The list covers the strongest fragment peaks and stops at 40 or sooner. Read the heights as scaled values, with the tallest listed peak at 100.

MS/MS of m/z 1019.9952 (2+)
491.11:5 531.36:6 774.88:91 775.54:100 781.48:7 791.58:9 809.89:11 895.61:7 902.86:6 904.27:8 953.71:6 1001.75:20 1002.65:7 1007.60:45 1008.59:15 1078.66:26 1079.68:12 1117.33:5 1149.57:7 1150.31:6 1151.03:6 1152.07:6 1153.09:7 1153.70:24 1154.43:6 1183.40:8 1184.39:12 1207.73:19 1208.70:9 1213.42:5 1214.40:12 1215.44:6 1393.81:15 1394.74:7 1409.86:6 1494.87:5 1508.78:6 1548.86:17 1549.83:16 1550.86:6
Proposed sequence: LTQDSTWEAPEHLAWVR
Confidence: 99%
Protein match: Zygote-specific Zys3 like protein (EZY9, A2PZC0)
Residues: 334-350
Precursor neutral mass: 2037.976 Da
Order taken from the database: L1-D4, P10-E11, H12-L13, A14-R17
Explained peaks: y8 (1007.60), y9 (1078.66), y10 (1207.73), y11 (1393.81), y8+i (1008.59), y9+i (1079.68), y13^2 (791.58), y10+i (1208.70), y11+i (1394.74), y6 (781.48), b13 (1508.78), y4 (531.36), y12 (1494.87)

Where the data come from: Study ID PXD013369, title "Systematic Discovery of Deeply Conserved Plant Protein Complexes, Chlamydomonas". Sample species: Chlamydomonas reinhardtii. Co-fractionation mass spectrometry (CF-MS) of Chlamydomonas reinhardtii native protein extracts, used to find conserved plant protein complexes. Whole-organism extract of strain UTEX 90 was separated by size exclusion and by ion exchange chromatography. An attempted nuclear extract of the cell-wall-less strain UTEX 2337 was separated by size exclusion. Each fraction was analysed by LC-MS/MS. Sample details: run type: fraction series; strain: UTEX 2337 (cell wall-less); material: whole cells; extract: nuclear extract (CelLytic PN kit); method: size exclusion fractionation (BioSep-SEC-s4000), Orbitrap Fusion; fraction: 34. Protein digestion was performed with trypsin. MS2 resolution: low (0.5 m/z tolerance).